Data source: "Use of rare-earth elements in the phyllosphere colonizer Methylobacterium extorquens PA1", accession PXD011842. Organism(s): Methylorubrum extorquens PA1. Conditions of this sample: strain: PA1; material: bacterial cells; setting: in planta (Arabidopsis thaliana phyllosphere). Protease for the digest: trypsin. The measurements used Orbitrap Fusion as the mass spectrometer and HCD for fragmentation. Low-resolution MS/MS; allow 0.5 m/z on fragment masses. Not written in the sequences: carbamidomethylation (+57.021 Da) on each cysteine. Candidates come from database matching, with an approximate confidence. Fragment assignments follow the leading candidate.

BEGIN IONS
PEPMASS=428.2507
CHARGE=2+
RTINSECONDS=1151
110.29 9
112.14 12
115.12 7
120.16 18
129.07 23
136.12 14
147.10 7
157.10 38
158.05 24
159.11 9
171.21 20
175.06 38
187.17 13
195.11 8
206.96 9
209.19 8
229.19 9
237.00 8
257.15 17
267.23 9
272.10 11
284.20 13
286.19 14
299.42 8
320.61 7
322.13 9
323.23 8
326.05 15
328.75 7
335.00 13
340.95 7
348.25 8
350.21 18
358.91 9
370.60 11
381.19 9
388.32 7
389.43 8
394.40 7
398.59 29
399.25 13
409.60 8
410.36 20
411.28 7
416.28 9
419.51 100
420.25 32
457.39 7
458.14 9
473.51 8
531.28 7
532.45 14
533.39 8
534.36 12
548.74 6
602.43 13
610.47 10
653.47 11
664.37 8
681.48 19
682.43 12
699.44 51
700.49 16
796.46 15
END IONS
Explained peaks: 175.06: y1, 416.28: y4, 602.43: y5, 699.44: y6, 350.21: y6(2+), 610.47: b5, 681.48: b6, 157.10: y1-H2O, 229.19: y2-NH3, 286.19: y3-NH3, 399.25: y4-NH3, 664.37: b6-NH3, 129.07: a1, 419.51: p-H2O(2+), 700.49: y6+i
Interpretation: RPWLGAR
Confidence: secure
PTMs: none
Formula: C39H62N14O8
Mass error: -0.8 ppm
Intensity explained: 41%
Bond coverage: 5 of 6
Measured neutral mass: 854.487 Da
Residues the ladder does not order: L4-G5